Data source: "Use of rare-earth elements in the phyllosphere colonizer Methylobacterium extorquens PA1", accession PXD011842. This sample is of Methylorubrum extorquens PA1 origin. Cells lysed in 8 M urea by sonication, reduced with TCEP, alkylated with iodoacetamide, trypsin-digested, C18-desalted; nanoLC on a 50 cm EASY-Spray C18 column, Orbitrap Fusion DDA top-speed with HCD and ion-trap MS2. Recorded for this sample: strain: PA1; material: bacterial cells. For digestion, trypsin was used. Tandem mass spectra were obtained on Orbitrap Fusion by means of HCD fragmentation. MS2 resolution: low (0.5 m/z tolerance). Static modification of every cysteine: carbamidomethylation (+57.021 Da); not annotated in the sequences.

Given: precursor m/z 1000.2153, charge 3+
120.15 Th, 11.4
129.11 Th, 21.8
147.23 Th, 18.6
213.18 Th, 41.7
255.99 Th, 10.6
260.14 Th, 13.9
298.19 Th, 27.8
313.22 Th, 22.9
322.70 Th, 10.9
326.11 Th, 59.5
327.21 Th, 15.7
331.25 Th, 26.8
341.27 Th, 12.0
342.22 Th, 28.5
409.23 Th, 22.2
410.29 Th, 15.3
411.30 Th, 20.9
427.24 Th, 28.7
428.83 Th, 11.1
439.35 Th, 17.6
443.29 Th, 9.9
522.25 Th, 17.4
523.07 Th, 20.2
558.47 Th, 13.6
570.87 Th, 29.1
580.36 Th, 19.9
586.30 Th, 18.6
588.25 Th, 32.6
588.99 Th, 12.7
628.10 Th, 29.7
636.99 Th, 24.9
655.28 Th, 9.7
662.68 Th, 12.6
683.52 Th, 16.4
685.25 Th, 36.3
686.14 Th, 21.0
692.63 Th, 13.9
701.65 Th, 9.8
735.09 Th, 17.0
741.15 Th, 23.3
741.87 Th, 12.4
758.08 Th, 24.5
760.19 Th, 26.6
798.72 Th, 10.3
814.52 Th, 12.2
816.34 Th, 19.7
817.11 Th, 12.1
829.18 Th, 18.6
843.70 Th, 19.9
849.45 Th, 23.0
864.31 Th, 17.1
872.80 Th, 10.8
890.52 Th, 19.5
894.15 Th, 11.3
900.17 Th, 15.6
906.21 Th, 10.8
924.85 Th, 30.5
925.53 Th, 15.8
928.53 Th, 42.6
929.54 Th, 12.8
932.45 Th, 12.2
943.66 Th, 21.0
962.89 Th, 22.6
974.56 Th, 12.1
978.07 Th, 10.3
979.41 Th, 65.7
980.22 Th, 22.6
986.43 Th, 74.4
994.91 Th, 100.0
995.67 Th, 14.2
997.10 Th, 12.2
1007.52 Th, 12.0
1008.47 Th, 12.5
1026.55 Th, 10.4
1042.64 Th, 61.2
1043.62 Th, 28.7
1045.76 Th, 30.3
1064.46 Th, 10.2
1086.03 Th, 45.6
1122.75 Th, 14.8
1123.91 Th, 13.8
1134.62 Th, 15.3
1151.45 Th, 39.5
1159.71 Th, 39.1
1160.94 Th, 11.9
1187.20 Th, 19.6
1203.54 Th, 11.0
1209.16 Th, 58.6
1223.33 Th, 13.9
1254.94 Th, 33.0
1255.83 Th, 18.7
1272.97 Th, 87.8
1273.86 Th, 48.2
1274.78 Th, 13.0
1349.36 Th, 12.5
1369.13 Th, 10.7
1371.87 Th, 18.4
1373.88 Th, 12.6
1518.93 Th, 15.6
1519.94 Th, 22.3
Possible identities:
* [Carbamyl]-ALGGIKDMGGVPDLLFVIDTNKEQLAIK, probability 25%
Fragment annotation:
120.15 F immonium
129.11 y1-H2O
147.23 y1
260.14 y2
313.22 y3-H2O
331.25 y3
342.22 b4
523.07 y9²⁺
628.10 b13²⁺
636.99 y11²⁺
683.52 y6-H2O
701.65 y6
741.15 b15²⁺
760.19 y13²⁺
814.52 b16²⁺
864.31 b17²⁺ or y15-H2O²⁺
924.85 y26³⁺
925.53 b10-H2O or y8-H2O
943.66 y8
978.07 b19²⁺
979.41 y17²⁺
1042.64 b11
1043.62 b11 isotope
1086.03 y20²⁺ or b21²⁺
1151.45 y21²⁺
1159.71 y10
1254.94 b13
1255.83 b13 isotope
1272.97 y23²⁺ or y11
1371.87 y12
1518.93 y13